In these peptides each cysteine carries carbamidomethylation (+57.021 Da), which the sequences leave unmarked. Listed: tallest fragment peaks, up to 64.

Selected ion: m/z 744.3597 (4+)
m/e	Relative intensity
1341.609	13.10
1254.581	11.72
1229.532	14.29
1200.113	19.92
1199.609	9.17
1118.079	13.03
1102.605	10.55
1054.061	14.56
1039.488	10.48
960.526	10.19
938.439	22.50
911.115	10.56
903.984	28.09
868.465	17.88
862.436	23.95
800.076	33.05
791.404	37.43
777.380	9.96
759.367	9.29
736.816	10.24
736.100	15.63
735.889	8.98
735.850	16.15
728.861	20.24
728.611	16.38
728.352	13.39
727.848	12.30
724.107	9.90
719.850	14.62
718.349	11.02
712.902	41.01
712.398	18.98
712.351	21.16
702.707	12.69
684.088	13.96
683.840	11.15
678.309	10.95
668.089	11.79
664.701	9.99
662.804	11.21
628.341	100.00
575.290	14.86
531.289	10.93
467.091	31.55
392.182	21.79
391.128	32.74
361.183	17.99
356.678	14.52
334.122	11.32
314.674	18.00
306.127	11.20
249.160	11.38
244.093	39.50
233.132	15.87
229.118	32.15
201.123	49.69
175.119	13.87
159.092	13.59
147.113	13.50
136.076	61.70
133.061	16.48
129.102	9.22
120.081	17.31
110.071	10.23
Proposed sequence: DQM(ox)WYEDALASSHPIILYLHGNAGTR (0.90)
PTMs: oxidation on M3; Chemical formula: C132H196N36O41S; Theoretical neutral mass: 2973.4079 Da; Precursor mass error: +0.6 ppm; Explained intensity: 35%; Backbone bonds with an ion: 12 of 25; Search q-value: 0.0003; Protein's organism: Homo sapiens; Residues the ladder does not order: D1-Q2, D7-A8, S11-H13, P14-L19, G21-T25
Ion assignments: Imm-H (110.071); Imm-Y (136.076); Imm-W (159.092); y1+ (175.119); b2+ (244.093); y7++ (356.678); b3+ (391.128); y6+ (575.290); y20+++ (702.707); y7+ (712.351); y13++ (712.902); y22+++ (800.076); y16++ (868.465); y17++ (903.984); y24+++ (911.115); y18++ (960.526); y21++ (1118.079); y22++ (1199.609); y22++ isotope (1200.113); b24-NH3++ (1341.609)

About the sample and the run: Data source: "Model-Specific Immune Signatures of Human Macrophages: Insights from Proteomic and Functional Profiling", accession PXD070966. This one is from Homo sapiens. The sample: material: PBMC-derived macrophages; treatment: IFN-gamma; dose: 10 ng/mL; time: 48 h; medium: RPMI-1640 with 5% human serum and M-CSF. The protein sample was treated with trypsin for digestion. Data were collected with HCD fragmentation on Orbitrap Exploris 480.